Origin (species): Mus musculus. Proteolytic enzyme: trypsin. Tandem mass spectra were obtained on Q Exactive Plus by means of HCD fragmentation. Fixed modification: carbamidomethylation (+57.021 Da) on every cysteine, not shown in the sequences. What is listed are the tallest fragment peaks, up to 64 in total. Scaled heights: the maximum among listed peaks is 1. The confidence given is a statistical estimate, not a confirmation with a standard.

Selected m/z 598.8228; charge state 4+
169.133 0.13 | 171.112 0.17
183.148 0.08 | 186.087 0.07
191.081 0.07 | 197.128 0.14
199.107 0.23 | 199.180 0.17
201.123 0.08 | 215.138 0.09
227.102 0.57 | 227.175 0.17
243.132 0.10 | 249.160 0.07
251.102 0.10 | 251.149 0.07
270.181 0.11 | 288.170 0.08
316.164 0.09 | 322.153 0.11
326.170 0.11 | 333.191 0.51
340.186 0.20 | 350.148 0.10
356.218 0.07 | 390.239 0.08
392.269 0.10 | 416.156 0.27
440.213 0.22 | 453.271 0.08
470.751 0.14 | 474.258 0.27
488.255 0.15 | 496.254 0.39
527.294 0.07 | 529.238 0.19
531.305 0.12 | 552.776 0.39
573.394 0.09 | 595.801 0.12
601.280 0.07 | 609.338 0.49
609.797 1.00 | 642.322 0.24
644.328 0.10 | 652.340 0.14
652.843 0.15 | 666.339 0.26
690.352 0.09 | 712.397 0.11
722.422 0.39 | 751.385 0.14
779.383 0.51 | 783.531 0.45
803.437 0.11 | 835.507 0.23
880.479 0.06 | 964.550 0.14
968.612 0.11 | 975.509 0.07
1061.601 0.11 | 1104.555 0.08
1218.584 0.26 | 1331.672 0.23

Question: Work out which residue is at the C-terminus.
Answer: Residue: lysine (K).

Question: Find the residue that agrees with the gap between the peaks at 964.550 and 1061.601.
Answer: Peak-to-peak difference 97.051; matches proline (P), residue mass 97.053.

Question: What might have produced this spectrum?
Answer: DYHLLHPVENIPEIILYWK (very strong, 99%)

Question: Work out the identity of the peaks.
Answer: 169.133 (int PV-28), 197.128 (int PV), 199.107 (int PE-28), 199.180 (int LL-28), 215.138 (int EI-28), 227.102 (int PE), 227.175 (int LL), 243.132 (int EI), 251.102 (a2), 251.149 (int HL), 316.164 (y2-17), 322.153 (int YW-28), 326.170 (int PVE), 333.191 (y2), 340.186 (int IPE), 350.148 (int YW), 356.218 (int EII), 390.239 (int ILY), 416.156 (b3), 440.213 (int PVEN), 453.271 (int IPEI), 488.255 (b8(2+)), 496.254 (y3), 527.294 (int YHLL), 529.238 (b4), 531.305 (y8(2+)), 552.776 (b9(2+)), 601.280 (b10-17(2+)), 609.338 (y4), 609.797 (b10(2+)), 642.322 (b5), 666.339 (b11(2+)), 722.422 (y5), 751.385 (a6), 779.383 (b6), 835.507 (y6), 964.550 (y7), 975.509 (b8), 1061.601 (y8), 1104.555 (b9), 1218.584 (b10), 1331.672 (b11)

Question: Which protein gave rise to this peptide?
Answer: Mitochondrial adenyl nucleotide antiporter SLC25A25 (Slc25a25, A2ASZ8), residues 141 to 159.